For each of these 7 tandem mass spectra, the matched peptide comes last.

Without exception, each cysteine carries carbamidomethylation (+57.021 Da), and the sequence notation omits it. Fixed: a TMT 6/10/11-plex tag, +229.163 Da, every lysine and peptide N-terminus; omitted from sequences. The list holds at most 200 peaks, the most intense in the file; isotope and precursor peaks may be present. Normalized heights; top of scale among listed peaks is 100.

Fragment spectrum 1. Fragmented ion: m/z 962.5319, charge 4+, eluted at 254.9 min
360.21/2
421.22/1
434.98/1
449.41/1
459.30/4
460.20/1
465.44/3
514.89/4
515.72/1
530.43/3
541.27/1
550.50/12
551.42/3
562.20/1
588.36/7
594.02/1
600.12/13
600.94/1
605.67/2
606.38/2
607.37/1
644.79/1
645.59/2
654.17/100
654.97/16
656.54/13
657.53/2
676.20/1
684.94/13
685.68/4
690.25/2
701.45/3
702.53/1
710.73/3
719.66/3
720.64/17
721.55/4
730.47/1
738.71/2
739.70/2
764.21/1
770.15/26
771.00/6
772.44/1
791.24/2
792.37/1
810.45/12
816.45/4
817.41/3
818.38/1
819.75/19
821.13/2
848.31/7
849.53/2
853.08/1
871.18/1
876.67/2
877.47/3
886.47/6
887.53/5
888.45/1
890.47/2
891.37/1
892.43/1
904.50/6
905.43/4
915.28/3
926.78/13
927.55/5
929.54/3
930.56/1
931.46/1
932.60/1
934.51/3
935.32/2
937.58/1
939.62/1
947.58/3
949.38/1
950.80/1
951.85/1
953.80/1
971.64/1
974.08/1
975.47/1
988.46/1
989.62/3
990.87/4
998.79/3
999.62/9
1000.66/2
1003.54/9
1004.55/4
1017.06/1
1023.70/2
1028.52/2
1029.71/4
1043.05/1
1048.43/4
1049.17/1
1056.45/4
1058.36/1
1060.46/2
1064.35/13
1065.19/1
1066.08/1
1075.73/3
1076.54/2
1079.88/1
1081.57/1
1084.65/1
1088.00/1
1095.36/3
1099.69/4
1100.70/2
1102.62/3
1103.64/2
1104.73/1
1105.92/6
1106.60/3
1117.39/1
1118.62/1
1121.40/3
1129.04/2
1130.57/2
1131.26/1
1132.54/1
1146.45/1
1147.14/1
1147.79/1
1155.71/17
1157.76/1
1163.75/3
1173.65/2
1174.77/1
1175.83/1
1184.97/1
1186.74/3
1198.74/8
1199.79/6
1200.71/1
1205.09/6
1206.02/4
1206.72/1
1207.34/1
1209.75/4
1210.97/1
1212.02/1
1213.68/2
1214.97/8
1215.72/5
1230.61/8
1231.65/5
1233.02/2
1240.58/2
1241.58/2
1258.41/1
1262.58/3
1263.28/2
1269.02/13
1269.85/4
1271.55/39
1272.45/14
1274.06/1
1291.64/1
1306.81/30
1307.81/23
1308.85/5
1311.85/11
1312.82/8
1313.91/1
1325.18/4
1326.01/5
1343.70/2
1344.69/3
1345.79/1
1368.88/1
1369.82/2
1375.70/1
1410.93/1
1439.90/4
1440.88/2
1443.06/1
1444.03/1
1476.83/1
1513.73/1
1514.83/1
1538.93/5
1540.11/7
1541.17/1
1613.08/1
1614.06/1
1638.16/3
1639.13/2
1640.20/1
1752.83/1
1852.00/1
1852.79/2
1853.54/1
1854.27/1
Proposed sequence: AGTATGQIVAVIGAVVDVQFDEGLPPILNALEVQGR
Match confidence: very high, 99%
PTMs: only the fixed ones; Molecular formula: C169[13C]4H285N44[15N]O53; Mass error: -2.8 ppm; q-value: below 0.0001
Labelled peaks: 530.43 b4 | 550.50 b10++ | 588.36 y5 | 600.12 b11++ | 654.17 y12++ | 656.54 b12++ | 684.94 b13++ | 701.45 y6 | 702.53 y6 13C | 720.64 b14++ | 770.15 b15++ | 816.45 b7 | 819.75 b16++ | 886.47 y8 | 926.78 b18++ | 929.54 b8 | 930.56 b8 13C | 998.79 y18++ | 999.62 y9 | 1000.66 y9 13C | 1028.52 b9 | 1064.35 b20++ | 1099.69 b10 | 1100.70 b10 13C | 1105.92 y20++ | 1198.74 b11 | 1199.79 b11 13C | 1209.75 y11 | 1214.97 b23++ | 1269.02 y24++ | 1271.55 b24++ | 1306.81 y12 | 1307.81 y12 13C | 1311.85 b12 | 1312.82 b12 13C | 1325.18 y25++ | 1439.90 b14 | 1440.88 b14 13C | 1538.93 b15 | 1638.16 b16 | 1639.13 b16 13C

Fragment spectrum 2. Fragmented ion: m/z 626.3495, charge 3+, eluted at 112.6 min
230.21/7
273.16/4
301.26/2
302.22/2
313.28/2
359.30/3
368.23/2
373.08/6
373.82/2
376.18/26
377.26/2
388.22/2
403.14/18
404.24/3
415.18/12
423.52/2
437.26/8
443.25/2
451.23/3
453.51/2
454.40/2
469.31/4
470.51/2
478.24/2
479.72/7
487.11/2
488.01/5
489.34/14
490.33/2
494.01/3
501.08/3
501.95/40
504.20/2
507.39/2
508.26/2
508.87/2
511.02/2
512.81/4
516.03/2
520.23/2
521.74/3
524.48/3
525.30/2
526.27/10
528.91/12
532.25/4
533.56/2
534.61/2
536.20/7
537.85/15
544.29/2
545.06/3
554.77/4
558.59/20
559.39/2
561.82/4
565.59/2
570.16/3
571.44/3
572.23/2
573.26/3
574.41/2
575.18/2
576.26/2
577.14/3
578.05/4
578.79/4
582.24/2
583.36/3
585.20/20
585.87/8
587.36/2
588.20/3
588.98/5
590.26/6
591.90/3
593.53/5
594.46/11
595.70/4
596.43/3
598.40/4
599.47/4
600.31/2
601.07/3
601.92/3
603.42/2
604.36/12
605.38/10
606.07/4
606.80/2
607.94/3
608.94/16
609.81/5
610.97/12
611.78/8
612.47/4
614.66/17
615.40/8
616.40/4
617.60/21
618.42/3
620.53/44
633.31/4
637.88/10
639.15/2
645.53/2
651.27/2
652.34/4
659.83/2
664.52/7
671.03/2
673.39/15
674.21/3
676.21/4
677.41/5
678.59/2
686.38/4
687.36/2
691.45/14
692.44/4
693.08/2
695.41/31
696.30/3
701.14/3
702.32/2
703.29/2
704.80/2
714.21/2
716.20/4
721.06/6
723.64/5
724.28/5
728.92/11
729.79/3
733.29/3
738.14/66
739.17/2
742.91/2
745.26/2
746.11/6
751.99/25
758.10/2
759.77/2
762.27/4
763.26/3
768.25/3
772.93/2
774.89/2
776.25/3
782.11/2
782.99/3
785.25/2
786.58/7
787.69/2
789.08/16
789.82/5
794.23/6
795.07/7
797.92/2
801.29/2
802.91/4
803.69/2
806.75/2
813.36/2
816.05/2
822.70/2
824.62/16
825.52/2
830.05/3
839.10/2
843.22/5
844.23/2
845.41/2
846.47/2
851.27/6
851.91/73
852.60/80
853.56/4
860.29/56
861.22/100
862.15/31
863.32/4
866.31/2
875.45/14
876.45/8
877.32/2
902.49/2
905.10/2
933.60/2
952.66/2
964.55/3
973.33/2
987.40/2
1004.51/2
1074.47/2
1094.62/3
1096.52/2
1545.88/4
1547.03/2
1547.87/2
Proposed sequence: ASKQELETELDR
Match confidence: very high, 99%
PTMs: only the fixed ones; Molecular formula: C74[13C]8H139N19[15N]2O28; Mass error: -2.2 ppm; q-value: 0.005; Taxon: Rattus norvegicus
Labelled peaks: 301.26 b1 | 403.14 y3 | 404.24 y3 13C | 501.95 b5++ | 526.27 y11+++ | 532.25 y4 | 558.59 b6++ | 615.40 y5-H2O | 616.40 y5-H2O 13C | 620.53 parent-H2O+++ | 633.31 y5 | 673.39 b8++ | 728.92 b9-H2O++ | 738.14 b9++ | 762.27 y6 | 789.08 y11++ | 851.91 b11++ | 875.45 y7 | 876.45 y7 13C

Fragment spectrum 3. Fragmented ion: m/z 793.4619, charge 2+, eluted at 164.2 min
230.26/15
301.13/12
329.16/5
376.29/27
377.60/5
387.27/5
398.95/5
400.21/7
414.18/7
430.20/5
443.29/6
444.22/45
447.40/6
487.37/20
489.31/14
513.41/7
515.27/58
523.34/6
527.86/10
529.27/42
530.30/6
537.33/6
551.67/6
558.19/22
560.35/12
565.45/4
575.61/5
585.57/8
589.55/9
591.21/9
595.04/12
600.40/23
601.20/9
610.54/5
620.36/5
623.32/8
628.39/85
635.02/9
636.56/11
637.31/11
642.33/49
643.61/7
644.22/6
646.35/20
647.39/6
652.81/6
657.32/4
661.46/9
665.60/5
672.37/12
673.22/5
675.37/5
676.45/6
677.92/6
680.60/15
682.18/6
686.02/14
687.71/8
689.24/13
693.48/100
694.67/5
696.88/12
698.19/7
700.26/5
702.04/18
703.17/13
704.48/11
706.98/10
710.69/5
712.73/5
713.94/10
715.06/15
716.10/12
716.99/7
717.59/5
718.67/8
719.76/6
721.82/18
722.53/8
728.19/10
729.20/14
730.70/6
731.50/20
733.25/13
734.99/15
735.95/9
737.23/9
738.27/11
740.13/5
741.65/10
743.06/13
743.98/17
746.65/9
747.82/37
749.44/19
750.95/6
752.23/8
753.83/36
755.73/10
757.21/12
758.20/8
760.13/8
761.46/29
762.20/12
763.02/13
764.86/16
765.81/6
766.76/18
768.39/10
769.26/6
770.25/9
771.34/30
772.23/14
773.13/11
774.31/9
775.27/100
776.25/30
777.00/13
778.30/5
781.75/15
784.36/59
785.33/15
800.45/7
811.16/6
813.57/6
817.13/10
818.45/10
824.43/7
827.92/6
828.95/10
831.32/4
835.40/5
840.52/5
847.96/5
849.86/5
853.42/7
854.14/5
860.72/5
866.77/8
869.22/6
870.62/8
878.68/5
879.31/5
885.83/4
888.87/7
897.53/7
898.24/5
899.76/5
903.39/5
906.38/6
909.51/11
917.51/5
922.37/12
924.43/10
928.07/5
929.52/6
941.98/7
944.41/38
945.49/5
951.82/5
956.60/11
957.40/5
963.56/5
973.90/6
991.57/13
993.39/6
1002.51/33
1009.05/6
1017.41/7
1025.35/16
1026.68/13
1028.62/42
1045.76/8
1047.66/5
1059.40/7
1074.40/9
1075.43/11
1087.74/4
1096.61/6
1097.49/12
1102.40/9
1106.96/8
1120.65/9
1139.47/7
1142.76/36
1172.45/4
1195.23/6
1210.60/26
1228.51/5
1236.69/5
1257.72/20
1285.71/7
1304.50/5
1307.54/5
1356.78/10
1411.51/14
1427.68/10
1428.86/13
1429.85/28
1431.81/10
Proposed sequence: VDNPLEEAIK
Match confidence: very high, 99%
PTMs: only the fixed ones; Molecular formula: C65[13C]8H122N14[15N]2O22; Mass error: -2.3 ppm; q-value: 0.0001; Taxon: Rattus norvegicus
Labelled peaks: 301.13 a1 | 329.16 b1 | 376.29 y1 | 444.22 b2 | 489.31 y2 | 515.27 y7++ | 558.19 b3 | 560.35 y3 | 637.31 b4-H2O | 768.39 b5 | 769.26 b5 13C | 784.36 parent-H2O++ | 800.45 y5-H2O | 818.45 y5 | 897.53 b6 | 1026.68 b7 | 1028.62 y7 | 1097.49 b8 | 1142.76 y8 | 1210.60 b9 | 1257.72 y9

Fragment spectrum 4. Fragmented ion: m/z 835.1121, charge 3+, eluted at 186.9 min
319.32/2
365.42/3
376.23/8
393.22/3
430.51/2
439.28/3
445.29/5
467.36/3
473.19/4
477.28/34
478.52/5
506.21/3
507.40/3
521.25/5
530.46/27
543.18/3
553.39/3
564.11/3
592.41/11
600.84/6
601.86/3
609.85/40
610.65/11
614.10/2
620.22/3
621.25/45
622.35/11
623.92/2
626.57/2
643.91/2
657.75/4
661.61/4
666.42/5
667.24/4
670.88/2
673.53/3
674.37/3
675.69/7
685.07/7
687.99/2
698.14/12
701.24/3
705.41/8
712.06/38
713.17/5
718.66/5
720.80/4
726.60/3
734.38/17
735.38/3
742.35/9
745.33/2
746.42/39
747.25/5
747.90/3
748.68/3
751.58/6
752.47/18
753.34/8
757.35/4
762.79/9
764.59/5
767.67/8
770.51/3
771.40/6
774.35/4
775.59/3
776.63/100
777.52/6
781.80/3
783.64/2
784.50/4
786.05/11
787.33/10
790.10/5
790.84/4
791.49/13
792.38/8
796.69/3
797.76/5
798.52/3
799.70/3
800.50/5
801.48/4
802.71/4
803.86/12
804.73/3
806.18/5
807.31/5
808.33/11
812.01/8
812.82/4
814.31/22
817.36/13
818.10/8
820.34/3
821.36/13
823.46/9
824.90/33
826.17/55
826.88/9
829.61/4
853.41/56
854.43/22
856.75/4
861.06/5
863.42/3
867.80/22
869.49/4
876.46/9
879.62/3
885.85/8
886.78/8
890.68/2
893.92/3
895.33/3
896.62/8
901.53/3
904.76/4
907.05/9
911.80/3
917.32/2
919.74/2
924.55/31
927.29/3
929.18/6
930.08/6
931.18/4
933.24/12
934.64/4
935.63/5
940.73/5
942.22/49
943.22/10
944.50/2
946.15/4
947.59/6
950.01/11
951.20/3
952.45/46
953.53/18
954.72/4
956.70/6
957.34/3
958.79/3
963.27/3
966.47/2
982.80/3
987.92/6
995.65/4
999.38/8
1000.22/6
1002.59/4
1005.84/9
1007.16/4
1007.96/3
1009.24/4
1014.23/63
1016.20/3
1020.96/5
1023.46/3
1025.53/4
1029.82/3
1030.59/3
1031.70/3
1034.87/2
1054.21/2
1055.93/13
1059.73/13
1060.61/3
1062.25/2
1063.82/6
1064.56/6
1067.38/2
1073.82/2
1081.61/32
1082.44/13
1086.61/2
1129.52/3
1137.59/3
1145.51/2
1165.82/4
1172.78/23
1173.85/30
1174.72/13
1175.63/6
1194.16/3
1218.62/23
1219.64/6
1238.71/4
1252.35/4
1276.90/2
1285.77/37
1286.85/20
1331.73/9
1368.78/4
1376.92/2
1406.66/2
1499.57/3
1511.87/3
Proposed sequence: YIDIGPNGLLHEVTCDTK
Match confidence: very high, 99%
PTMs: only the fixed ones; Molecular formula: C105[13C]8H181N25[15N]2O34S; Mass error: -2.0 ppm; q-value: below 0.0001; Taxon: Rattus norvegicus
Labelled peaks: 376.23 y1 | 393.22 b1 | 477.28 y2 | 530.46 b8++ | 592.41 y3 | 609.85 y8++ | 621.25 b3 | 622.35 b3 13C | 712.06 b11++ | 734.38 b4 or y4-H2O | 752.47 y4 | 753.34 y4 13C | 767.67 b12-H2O++ | 776.63 b12++ | 791.49 b5 | 792.38 b5 13C | 808.33 y12++ | 826.17 b13++ | 853.41 y5 | 854.43 y5 13C | 876.46 b14++ or y14-H2O++ | 933.24 y15-H2O++ | 942.22 y15++ | 952.45 y6 | 953.53 y6 13C | 999.38 y16++ | 1002.59 b7 | 1014.23 b16++ | 1059.73 b8 | 1060.61 b8 13C | 1081.61 y7 | 1082.44 y7 13C | 1172.78 b9 | 1218.62 y8 | 1219.64 y8 13C | 1285.77 b10 | 1286.85 b10 13C | 1331.73 y9

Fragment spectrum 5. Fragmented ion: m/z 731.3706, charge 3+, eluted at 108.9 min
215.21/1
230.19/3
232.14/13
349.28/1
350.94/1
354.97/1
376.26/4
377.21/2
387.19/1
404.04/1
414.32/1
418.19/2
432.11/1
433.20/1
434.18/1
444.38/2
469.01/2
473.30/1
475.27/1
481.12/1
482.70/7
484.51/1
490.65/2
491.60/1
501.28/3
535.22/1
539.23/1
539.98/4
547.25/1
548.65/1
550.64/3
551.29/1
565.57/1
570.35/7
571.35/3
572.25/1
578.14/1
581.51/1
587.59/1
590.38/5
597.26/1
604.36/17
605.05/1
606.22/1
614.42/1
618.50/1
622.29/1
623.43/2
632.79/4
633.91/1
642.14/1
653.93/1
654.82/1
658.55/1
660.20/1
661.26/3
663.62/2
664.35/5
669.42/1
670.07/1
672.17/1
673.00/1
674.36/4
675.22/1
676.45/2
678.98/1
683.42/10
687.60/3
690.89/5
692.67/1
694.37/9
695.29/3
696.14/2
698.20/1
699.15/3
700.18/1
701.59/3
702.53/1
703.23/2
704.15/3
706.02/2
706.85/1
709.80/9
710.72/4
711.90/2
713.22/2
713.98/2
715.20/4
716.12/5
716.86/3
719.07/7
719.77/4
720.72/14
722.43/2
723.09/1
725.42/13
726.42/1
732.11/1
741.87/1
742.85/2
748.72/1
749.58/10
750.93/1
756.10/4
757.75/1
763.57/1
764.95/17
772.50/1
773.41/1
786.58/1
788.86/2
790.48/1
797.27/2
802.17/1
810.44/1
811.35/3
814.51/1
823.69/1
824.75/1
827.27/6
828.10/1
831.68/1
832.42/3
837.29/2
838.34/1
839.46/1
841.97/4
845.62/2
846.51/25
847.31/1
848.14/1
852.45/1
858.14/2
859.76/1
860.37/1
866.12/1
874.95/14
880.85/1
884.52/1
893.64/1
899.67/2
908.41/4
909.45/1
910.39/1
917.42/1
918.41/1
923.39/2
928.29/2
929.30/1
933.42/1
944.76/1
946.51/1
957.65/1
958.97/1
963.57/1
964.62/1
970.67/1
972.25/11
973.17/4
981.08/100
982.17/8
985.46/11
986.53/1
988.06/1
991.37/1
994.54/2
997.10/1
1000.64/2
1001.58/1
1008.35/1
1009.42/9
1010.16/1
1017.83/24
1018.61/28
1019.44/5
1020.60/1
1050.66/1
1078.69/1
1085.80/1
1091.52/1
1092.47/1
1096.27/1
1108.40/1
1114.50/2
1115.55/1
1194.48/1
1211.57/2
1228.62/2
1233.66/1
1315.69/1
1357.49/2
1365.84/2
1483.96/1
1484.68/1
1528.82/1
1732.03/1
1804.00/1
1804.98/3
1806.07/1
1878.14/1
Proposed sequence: FTKENEGTYYGPDGR
Match confidence: very high, 99%
PTMs: only the fixed ones; Molecular formula: C92[13C]8H148N22[15N]2O31; Mass error: -2.4 ppm; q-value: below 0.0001; Taxon: Rattus norvegicus
Labelled peaks: 232.14 y2 | 482.70 b4++ | 501.28 y5 | 539.98 b5++ | 604.36 b6++ | 632.79 b7++ | 664.35 y6 | 674.36 b8-H2O++ | 683.42 b8++ | 725.42 parent-H2O+++ | 756.10 b9-H2O++ | 764.95 b9++ | 827.27 y7 | 828.10 y7 13C | 846.51 b10++ | 874.95 b11++ | 908.41 y14++ | 923.39 b12++ | 972.25 b13-H2O++ | 981.08 b13++ | 985.46 y9 | 986.53 y9 13C | 1009.42 b14++ | 1228.62 y11

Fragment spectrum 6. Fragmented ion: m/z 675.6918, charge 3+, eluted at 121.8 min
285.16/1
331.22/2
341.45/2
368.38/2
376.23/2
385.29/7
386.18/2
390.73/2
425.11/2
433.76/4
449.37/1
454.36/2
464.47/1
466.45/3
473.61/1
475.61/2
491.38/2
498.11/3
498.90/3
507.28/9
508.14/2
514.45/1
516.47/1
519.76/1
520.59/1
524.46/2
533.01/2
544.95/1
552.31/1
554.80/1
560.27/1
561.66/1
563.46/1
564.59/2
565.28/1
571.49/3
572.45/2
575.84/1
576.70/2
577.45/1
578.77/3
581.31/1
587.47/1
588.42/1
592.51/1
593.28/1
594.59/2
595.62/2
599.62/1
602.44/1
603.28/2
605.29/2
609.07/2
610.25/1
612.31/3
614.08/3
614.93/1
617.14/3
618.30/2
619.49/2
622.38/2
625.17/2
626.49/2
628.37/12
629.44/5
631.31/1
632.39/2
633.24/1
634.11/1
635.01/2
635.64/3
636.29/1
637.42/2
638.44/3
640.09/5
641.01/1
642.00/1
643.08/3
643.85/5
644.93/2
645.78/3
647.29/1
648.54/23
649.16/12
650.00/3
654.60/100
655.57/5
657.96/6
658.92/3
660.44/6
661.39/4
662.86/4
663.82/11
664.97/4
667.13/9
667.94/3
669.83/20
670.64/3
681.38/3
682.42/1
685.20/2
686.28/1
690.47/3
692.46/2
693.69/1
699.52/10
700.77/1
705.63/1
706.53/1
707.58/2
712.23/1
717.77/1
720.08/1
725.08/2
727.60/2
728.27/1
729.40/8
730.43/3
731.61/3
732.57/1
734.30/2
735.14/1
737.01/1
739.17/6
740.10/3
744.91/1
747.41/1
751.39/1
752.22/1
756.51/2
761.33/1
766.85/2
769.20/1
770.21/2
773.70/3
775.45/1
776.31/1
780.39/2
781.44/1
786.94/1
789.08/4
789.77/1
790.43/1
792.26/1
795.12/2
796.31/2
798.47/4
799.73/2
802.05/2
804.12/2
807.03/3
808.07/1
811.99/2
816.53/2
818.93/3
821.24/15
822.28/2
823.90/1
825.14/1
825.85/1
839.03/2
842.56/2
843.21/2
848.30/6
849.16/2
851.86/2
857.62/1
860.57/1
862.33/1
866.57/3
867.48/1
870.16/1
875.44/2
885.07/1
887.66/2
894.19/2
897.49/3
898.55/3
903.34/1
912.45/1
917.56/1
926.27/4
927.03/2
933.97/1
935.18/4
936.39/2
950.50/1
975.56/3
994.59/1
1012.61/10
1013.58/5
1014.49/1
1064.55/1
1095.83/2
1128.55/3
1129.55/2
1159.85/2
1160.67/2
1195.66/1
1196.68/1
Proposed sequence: TPALSVVDM(+15.99)HTGGEPLR
Match confidence: very high, 99%
PTMs: oxidation on M9; Molecular formula: C84[13C]4H146N23[15N]O28S; Mass error: -1.4 ppm; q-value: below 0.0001; Taxon: Rattus norvegicus
Labelled peaks: 331.22 b1 | 385.29 y3 | 386.18 y3 13C | 433.76 y8++ | 507.28 y9++ or b8++ | 628.37 y6 | 629.44 y6 13C | 649.16 b10++ | 663.82 y12++ | 669.83 parent-H2O+++ | 699.52 b5 or b11++ | 729.40 y7 | 730.43 y7 13C | 798.47 b6 | 821.24 b14++ | 866.57 y8 | 867.48 y8 13C | 1012.61 b8 | 1128.55 y10 | 1129.55 y10 13C

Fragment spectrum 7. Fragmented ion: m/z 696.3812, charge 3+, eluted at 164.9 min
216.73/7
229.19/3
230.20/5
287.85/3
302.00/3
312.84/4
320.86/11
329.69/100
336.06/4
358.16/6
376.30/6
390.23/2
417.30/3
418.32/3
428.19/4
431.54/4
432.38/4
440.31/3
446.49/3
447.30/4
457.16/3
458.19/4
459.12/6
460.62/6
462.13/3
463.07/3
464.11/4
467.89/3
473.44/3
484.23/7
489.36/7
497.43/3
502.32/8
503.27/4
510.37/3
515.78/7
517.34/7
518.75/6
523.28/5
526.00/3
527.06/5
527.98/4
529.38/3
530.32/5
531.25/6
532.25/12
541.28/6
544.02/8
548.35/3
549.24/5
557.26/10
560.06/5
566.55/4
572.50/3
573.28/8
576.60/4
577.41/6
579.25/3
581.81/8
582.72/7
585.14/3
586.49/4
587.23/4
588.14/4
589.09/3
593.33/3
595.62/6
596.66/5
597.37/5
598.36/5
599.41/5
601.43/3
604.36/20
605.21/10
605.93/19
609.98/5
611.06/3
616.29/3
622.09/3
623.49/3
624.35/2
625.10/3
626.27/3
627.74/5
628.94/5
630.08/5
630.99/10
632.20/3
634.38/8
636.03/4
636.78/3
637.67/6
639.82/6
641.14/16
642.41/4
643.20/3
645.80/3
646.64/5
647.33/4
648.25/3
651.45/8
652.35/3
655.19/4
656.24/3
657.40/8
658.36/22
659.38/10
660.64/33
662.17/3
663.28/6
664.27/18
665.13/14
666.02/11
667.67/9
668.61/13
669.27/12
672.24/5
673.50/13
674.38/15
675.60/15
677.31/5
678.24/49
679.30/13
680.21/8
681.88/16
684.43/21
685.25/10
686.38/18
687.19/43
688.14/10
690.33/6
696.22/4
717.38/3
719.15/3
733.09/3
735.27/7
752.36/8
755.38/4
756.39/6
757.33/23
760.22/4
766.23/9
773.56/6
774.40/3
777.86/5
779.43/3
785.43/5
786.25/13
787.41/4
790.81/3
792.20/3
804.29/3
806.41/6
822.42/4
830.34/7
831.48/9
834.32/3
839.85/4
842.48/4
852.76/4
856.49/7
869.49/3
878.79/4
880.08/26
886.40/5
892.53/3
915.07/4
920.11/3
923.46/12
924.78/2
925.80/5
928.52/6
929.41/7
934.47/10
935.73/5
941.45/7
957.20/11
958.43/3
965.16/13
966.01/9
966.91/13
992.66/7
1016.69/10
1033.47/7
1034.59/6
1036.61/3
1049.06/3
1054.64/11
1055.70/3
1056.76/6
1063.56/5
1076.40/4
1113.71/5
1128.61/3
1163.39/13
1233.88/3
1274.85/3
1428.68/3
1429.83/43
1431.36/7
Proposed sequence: VVEEAPSIFLDPETRR
Match confidence: very high, 99%
PTMs: only the fixed ones; Molecular formula: C90[13C]4H152N23[15N]O29; Mass error: -2.1 ppm; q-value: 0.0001; Taxon: Rattus norvegicus
Labelled peaks: 329.69 y5++ | 557.26 b3 | 658.36 y5 | 659.38 y5 13C | 686.38 b4 | 757.33 b5 | 766.23 y13++ | 880.08 y15++ | 886.40 y7 | 923.46 b7-H2O | 941.45 b7 | 957.20 b15++ | 1033.47 y8 | 1034.59 y8 13C | 1054.64 b8 | 1055.70 b8 13C | 1429.83 b11

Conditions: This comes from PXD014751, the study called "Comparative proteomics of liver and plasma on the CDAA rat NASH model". The sample under study is from Rattus norvegicus. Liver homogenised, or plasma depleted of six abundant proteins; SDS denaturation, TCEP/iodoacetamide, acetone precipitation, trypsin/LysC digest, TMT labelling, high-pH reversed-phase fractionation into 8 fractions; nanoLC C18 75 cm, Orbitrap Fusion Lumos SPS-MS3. Conditions of this sample: strain: Han Wistar (RjHan:WI); time: 12 weeks on diet; diet: CDAA and CSAA animals mixed in one TMT plex. The protein sample was treated with trypsin for digestion. MS/MS on Orbitrap Fusion Lumos, fragmentation by CID. Fragments were measured at unit resolution, so match them within 0.5 m/z.